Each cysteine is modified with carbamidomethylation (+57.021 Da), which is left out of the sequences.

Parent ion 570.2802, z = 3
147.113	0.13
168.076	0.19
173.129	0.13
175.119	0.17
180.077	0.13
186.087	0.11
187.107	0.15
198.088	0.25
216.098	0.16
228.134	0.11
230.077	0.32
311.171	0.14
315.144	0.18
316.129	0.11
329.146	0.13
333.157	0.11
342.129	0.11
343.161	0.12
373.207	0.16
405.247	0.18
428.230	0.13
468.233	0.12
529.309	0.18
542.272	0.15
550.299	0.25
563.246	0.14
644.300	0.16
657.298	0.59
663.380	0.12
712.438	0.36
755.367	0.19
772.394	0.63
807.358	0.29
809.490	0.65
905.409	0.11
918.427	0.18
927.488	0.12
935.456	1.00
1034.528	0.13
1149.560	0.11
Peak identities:
- 147.113: y1
- 373.207: y3
- 187.107: y3(2+)
- 529.309: y4
- 772.394: y6
- 935.456: y7
- 468.233: y7(2+)
- 1034.528: y8
- 1149.560: y9
- 186.087: b2
- 333.157: b3
- 755.367: y6-17
- 918.427: y7-17
- 168.076: b2-18
- 315.144: b3-18
- 316.129: b3-17
- 428.230: b4-18
- 542.272: b5-18
- 657.298: b6-18
- 228.134: int(LN)
- 230.077: int(ND)
- 329.146: int(NDV)
- 343.161: int(LND)
What it could be:
#1 QGFLNDVYNERPEK: 99%
Mods: none
Calculated monoisotopic mass: 1707.8216 Da
Error: -1.7 ppm
Matched intensity: 60%
Backbone bonds with an ion: 9 of 13
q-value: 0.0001
Taxon: Madurella mycetomatis
Measured neutral mass: 1707.819 Da

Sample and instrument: The sample originates from Madurella mycetomatis. Recorded for this sample: strain: MM55; material: mycelia; treatment: iron limitation; time: 7 days; medium: iron-deplete yeast nitrogen base with glucose and glutamine, pH 6.5; extract: SDS lysate, FASP tryptic digest. Digestion was done with trypsin. Fragmentation: HCD; instrument: Q Exactive.